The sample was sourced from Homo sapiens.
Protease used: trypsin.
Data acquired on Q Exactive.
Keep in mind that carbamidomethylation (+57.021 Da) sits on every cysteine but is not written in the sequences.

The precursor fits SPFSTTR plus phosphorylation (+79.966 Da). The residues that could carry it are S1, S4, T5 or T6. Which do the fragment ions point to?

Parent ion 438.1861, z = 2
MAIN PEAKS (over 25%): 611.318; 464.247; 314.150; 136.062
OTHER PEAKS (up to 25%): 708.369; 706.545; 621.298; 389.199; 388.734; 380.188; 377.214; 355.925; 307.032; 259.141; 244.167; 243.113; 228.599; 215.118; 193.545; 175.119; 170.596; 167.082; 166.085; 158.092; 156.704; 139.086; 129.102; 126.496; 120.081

Checked against y4 at 464.247, y5 at 611.318 and y6 at 708.369: S1 fits, no fit for S4. y3 at 377.214, y4 at 464.247 and y5 at 611.318 can be explained by S1 but not by T5. The assignment to S1 agrees with y3 at 377.214, y4 at 464.247 and y5 at 611.318, while the assignment to T6 does not. The modification lies on S1, hence S(ph)PFSTTR.

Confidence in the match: 0.99
Identified fragments:
120.081 immonium F
158.092 y1-NH3
167.082 b2-H3PO4
175.119 y1
259.141 y2-NH3
314.150 b3-H3PO4
377.214 y3
389.199 precursor-H3PO4 2+
464.247 y4
611.318 y5
708.369 y6